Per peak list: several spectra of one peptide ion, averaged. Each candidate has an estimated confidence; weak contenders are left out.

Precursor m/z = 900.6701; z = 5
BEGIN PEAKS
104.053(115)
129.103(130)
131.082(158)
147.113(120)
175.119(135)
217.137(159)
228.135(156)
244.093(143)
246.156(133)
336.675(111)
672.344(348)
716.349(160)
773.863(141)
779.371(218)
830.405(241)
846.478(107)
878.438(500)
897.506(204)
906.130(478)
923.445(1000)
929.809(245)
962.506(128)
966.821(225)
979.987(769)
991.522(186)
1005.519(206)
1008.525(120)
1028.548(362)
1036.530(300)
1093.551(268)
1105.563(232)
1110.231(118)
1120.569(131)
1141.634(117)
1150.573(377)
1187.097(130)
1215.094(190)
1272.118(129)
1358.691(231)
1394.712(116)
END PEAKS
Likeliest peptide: KILQDEGLMISASVVQAPVFYGHAQMVNFEALRPLAAEEAR
Conf.: probable
Modified residues: none; Molecular formula: C201H320N54O59S2; Intensity explained: 29%; Cleavages seen: 11 of 40; From protein: USG-1 protein (usg, P08390); Location: 222-262; Order not shown by the fragments: K1-L8, S11-V14, V15-Q16, P18-F20, G22-H23, A24-E39
Fragment ions:
  175.119 y1+
  246.156 y2+
  1008.525 y18++
  1105.563 y20++
  1187.097 y21++
  1358.691 y24++
  906.130 y24+++
  929.809 y25+++
  1005.519 y27+++
  897.506 b8+
  1028.548 b9+
  1141.634 b10+
  104.053 immonium M

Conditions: Organism of origin: Escherichia coli. Fragmentation method: HCD.